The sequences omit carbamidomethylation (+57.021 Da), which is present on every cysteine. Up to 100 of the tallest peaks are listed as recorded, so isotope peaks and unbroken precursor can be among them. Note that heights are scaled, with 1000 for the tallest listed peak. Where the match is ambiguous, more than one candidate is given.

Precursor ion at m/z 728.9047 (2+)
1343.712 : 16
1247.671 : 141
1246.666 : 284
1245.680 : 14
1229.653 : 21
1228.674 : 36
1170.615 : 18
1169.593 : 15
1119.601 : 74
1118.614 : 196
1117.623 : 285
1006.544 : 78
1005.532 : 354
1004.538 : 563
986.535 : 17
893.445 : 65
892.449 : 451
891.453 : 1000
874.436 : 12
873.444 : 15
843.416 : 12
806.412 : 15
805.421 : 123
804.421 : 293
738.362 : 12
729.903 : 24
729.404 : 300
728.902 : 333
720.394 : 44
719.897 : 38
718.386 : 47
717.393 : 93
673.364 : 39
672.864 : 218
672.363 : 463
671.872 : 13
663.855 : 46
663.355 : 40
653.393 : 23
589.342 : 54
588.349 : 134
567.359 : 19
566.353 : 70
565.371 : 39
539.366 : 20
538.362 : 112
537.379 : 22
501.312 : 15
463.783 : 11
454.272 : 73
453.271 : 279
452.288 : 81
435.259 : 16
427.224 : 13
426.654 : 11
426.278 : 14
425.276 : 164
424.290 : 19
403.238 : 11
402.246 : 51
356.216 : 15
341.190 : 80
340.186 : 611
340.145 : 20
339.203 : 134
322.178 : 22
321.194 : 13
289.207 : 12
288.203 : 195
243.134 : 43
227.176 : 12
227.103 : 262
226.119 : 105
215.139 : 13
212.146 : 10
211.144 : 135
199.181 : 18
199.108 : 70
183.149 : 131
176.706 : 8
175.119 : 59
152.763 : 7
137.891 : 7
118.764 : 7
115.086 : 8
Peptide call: LPQ(deam)LLSSESVNLR
Confidence: 0.99
Runners-up: none found
Mass error: +1.1 ppm
Share of listed intensity explained: 84%
Source protein: Interferon-related developmental regulator 2 (IFRD2, Q12894)
Neutral mass: 1455.795 Da
Order taken from the database: none
Identified fragments:
- y1, 175.119
- a2, 183.149
- PQ(deam)-CO internal, 199.108
- LL-CO internal, 199.181
- b2, 211.144
- b2 iso1, 212.146
- Q(deam)L-CO internal, 215.139
- PQ(deam) internal, 227.103
- LL internal, 227.176
- Q(deam)L internal, 243.134
- y2, 288.203
- y2 iso1, 289.207
- b3-H2O, 322.178
- b3, 340.186
- b3 iso1, 341.190
- Q(deam)LL internal, 356.216
- y3, 402.246
- a4, 425.276
- a4 iso1, 426.278
- b4-H2O, 435.259
- b4, 453.271
- b4 iso1, 454.272
- y4, 501.312
- a5, 538.362
- a5 iso1, 539.366
- b5, 566.353
- b5 iso1, 567.359
- y5, 588.349
- b6, 653.393
- y12-H2O++, 663.355
- y12-NH3++, 663.855
- y12++, 672.363
- y12++ iso1, 672.864
- y12++ iso2, 673.364
- y6, 717.393
- precursor-H2O++, 719.897
- precursor-NH3++, 720.394
- precursor++, 728.902
- precursor++ iso1, 729.404
- precursor++ iso2, 729.903
- y7, 804.421
- y7 iso1, 805.421
- y8-H2O, 873.444
- y8, 891.453
- y8 iso1, 892.449
- y8 iso2, 893.445
- y9-H2O, 986.535
- y9, 1004.538
- y10, 1117.623
- y11, 1246.666
- y11 iso1, 1247.671
- y12, 1343.712

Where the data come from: Derived from Homo sapiens. Protein cleavage by trypsin. Dissociation method: HCD.